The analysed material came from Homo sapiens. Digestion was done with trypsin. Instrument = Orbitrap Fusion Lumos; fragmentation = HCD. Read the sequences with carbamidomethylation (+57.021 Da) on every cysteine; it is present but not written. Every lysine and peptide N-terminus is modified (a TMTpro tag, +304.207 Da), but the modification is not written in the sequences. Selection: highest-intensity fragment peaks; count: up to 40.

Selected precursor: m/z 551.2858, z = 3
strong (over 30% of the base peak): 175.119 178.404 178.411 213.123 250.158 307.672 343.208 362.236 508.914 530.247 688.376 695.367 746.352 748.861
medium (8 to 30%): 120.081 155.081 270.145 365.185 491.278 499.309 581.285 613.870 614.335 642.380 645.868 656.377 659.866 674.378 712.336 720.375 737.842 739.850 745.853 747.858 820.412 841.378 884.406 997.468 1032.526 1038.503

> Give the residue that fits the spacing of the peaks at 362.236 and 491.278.
For a gap of 129.042, the match is glutamate (E), with residue mass 129.043.

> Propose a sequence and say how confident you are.
GEFGVEDDRPAR
Posterior probability: 0.99

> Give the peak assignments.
{"120.081": "imm. F", "175.119": "y1", "250.158": "y4^2", "307.672": "y5^2", "343.208": "y3", "362.236": "b1", "365.185": "y6^2", "491.278": "b2", "499.309": "y4", "581.285": "y10^2", "614.335": "y5", "695.367": "b4", "712.336": "y6-NH3", "841.378": "y7-NH3", "997.468": "y9-NH3", "1038.503": "b7"}

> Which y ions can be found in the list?
y1, y3, y4, y5, y6 and y10.